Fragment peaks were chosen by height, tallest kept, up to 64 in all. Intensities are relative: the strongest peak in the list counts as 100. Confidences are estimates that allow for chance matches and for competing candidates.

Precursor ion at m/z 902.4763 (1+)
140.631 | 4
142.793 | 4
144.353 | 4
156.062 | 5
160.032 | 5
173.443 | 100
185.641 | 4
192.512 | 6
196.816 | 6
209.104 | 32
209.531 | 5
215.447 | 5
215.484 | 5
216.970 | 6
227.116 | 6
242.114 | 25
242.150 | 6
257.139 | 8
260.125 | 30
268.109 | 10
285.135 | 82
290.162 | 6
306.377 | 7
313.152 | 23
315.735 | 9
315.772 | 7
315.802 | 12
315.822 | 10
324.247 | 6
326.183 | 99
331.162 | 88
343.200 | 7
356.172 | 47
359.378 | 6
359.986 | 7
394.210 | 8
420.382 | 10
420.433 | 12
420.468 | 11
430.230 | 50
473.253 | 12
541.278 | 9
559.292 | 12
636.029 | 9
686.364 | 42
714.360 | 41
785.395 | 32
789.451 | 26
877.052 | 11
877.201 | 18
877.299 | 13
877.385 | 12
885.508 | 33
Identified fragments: y3 at 326.183, b4 at 331.162, b5 at 430.230, internal-FHA at 356.172, a7 at 686.364, b7 at 714.360, b8 at 785.395, b3 at 260.125, b4-H2O at 313.152, y4 at 473.253, b6-H2O at 559.292, internal-TAAV at 343.200, internal-AAV at 242.150
Likeliest peptide: STAAVFHAV [0.99]
Modifications: none; Chemical formula: C41H63N11O12; Explained intensity: 47%; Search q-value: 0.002; Protein match: Poly(rC)-binding protein 4 (PCBP4, P57723); Protein positions: 68-76

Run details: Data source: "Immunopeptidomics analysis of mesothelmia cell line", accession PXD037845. Sample source (organism): Homo sapiens. No enzymatic digestion preceded the measurement of these peptides. Measured on Orbitrap Fusion.